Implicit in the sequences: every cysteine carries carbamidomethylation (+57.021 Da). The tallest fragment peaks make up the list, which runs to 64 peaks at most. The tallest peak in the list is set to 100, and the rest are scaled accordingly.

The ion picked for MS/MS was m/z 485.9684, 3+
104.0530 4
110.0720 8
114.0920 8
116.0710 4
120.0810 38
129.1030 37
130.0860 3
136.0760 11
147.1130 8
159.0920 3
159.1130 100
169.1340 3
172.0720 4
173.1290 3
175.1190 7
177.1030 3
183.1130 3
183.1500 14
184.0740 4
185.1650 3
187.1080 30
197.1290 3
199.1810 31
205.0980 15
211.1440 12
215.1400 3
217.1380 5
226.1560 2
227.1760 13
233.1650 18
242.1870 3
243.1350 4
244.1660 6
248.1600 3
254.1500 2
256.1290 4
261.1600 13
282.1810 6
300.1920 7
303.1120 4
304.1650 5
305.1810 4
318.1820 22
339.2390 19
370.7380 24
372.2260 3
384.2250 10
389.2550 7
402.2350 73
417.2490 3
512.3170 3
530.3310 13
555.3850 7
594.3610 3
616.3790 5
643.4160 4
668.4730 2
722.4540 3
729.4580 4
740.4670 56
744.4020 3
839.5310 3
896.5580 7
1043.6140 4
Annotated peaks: 147.1130 (y_1); 248.1600 (y_2); 305.1810 (y_3); 402.2350 (y_4); 530.3310 (y_5); 643.4160 (y_6); 740.4670 (y_7); 370.7380 (y_7²⁺); 839.5310 (y_8); 896.5580 (y_9); 1043.6140 (y_10); 187.1080 (b_2); 300.1920 (b_3); 129.1030 (y_1-H2O); 130.0860 (y_1-NH3); 116.0710 (y_2-NH3²⁺); 384.2250 (y_4-H2O); 512.3170 (y_5-H2O); 722.4540 (y_7-H2O); 282.1810 (b_3-H2O); 159.1130 (a_2); 169.1340 (int(VP-CO)); 177.1030 (int(FG-CO)); 183.1500 (int(PL-CO)); 197.1290 (int(VP)); 199.1810 (int(IL-CO)); 205.0980 (int(FG)); 211.1440 (int(PL)); 226.1560 (int(KP)); 227.1760 (int(IL)); 233.1650 (int(LF-CO)); 242.1870 (int(LK)); 254.1500 (int(GVP)); 256.1290 (int(PGT)); 261.1600 (int(LF)); 304.1650 (int(FGV)); 318.1820 (int(LFG)); 339.2390 (int(PLK)); 417.2490 (int(LFGV)); 594.3610 (int(PLKPGT)); 120.0810 (Imm-F)
Match: SVILFGVPLKPGTK (confidence 99%)
Modified residues: none | Formula: C70H118N16O17 | Calculated mass: 1454.8861 Da | Error: -1.9 ppm | Intensity explained: 85% | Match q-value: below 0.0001 | Protein: Delta-aminolevulinic acid dehydratase (NCU01013, Q7S819) | Protein's organism: Neurospora crassa | Residues whose order the peaks leave open: S1-V2

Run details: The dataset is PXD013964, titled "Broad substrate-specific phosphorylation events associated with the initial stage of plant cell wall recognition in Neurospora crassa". Sample origin: Neurospora crassa. Sample details: strain: FGSC 2489; genotype: wild type; medium: Vogel's salts, pre-grown on 2% sucrose; treatment: D-galacturonic acid + L-rhamnose; dose: 1 mM each; time: 2 minute. The protease used was trypsin. MS/MS acquired on Q Exactive.